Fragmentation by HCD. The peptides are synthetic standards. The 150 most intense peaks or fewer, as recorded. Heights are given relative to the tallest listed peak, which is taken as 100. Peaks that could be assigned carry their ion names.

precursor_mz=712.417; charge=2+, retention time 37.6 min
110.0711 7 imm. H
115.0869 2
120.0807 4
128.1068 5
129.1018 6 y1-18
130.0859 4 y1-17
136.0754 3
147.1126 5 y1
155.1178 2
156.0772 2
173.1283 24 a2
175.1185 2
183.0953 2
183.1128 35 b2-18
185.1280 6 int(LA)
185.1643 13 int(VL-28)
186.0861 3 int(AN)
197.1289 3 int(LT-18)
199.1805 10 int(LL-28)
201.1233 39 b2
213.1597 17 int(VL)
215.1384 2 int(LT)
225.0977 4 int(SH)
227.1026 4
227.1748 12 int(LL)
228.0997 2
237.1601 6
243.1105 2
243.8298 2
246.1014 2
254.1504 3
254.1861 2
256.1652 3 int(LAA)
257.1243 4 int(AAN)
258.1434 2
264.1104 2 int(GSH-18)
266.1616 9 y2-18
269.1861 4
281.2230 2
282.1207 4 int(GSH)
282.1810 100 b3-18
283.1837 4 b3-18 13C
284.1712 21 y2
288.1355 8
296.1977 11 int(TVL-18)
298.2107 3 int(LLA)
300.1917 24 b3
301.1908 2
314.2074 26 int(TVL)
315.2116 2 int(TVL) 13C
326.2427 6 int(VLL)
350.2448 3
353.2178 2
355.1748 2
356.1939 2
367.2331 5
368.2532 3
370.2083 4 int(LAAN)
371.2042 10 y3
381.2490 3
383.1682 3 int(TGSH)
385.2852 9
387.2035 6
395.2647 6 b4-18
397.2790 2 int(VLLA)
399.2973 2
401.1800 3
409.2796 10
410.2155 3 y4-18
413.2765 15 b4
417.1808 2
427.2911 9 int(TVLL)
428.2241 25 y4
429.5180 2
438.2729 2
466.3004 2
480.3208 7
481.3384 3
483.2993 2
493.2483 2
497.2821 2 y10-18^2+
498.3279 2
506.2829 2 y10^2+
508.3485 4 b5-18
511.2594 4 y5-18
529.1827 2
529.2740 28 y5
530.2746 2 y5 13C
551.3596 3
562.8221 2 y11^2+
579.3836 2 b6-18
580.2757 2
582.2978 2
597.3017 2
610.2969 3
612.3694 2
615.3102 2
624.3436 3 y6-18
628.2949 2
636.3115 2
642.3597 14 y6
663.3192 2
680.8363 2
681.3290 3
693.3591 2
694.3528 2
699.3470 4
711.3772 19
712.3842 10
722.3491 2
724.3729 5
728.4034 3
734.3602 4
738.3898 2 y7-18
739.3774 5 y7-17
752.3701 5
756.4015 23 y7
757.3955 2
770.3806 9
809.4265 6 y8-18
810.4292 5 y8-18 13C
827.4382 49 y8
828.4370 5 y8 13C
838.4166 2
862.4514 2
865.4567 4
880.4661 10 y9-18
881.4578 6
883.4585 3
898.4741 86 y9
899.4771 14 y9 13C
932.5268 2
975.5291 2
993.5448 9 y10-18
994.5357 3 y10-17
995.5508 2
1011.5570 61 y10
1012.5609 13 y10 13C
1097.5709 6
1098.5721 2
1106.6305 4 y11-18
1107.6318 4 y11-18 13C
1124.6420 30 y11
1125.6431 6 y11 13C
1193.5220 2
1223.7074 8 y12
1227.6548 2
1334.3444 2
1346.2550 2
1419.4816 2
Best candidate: VTVLLAANLTGSHK (prob. 0.99)
Elemental formula: C63H110N18O19; Bonds covered: 12 of 13; Measured neutral mass: 1422.819 Da